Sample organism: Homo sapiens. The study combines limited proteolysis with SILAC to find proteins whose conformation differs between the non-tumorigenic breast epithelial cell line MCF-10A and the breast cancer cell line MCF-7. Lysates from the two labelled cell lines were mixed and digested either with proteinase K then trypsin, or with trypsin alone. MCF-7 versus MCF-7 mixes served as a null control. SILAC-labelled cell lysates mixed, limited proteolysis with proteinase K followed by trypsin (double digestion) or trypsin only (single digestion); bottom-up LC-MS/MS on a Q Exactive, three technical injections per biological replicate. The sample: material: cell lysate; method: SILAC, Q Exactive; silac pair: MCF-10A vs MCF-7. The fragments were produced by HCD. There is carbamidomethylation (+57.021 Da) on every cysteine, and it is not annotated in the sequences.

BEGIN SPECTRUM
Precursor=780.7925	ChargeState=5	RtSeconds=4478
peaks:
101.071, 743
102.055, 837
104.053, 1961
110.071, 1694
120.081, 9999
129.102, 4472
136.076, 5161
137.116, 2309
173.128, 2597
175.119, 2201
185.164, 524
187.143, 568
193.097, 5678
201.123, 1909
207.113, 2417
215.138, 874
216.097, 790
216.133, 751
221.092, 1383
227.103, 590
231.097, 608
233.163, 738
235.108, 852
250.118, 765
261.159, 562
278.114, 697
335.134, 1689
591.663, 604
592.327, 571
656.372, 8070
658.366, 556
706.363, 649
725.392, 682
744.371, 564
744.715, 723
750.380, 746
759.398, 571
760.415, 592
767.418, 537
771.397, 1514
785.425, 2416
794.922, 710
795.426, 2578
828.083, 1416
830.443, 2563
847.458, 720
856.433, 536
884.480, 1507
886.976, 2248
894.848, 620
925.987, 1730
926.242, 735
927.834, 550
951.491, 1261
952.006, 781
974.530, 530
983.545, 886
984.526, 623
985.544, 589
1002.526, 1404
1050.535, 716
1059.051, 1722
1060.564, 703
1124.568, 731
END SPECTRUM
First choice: GYNYTLSKTEFLSFMNTELAAFTKNQKDPGVLDR isolated at M+1 [90%]
PTMs: none
Elemental formula: C175H268N44O55S
Monoisotopic mass: 3897.9247 Da
Explained intensity: 69%
Backbone bonds with an ion: 12 of 33
Source protein: Protein S100-A11 (S100A11, P31949)
Location: 29-62
Organism: Homo sapiens
Neutral mass: 3898.926 Da (M+1 peak)
Identified fragments:
175.119 → y1+
656.372 → y6+
771.397 → y7+
759.398 → y13++
794.922 → y14++
830.443 → y15++
886.976 → y16++
591.663 → y16+++
1059.051 → y19++
706.363 → y19+++
1124.568 → y20++
828.083 → y22+++
221.092 → b2+
335.134 → b3+
1050.535 → y19-NH3++
193.097 → a2+
173.128 → internal LS-CO
187.143 → internal TL-CO
201.123 → internal LS
207.113 → internal SF-CO
215.138 → internal TL
216.097 → internal NT
216.133 → internal SK
231.097 → internal TE
233.163 → internal FL-CO
235.108 → internal SF
250.118 → internal YN-CO
261.159 → internal FL
278.114 → internal YN
101.071 → Q immonium
102.055 → E immonium
104.053 → M immonium
120.081 → F immonium
136.076 → Y immonium
795.426 → y14++ isotope